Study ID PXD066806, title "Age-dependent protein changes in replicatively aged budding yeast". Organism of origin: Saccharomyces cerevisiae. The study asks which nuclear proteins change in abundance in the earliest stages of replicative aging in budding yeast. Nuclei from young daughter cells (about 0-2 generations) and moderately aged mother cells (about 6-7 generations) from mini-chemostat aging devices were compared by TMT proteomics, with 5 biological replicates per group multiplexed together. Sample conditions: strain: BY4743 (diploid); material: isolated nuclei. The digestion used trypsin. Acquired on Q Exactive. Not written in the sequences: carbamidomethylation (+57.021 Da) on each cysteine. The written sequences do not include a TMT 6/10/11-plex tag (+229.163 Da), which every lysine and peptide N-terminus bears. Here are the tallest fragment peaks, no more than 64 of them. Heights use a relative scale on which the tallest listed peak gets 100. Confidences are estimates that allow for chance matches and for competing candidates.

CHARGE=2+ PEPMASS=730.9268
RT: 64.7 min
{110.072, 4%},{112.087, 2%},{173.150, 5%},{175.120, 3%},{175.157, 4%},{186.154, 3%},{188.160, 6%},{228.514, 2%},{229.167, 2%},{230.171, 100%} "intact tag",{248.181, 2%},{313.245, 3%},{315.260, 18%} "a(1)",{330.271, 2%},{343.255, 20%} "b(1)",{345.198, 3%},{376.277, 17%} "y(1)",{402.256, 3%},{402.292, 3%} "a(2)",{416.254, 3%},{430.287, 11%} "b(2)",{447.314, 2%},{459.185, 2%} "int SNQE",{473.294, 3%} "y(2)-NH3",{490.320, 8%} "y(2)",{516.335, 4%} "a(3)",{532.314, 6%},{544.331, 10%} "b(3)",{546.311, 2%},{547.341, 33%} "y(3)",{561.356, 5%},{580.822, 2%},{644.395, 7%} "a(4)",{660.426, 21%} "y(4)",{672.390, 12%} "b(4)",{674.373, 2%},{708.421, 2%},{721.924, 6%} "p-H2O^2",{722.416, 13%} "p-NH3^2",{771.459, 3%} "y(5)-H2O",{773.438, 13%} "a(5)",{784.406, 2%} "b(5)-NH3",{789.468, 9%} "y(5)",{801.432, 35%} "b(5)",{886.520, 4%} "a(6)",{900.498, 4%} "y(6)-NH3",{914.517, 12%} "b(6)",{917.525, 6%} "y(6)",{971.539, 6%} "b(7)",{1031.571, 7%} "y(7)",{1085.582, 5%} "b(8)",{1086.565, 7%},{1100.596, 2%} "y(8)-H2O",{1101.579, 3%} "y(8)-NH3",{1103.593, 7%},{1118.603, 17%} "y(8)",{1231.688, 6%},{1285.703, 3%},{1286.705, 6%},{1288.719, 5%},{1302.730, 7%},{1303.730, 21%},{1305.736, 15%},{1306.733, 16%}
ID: LSNQEIGNK
Match confidence: 99%
Mods: only the fixed ones; Chemical formula: C57[13C]8H111N15[15N]2O20; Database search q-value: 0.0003; From protein: Polyamine N-acetyltransferase 1 (PAA1, Q12447); Protein's organism: Saccharomyces cerevisiae; Observed mass: 1459.839 Da; Residues the ladder does not order: none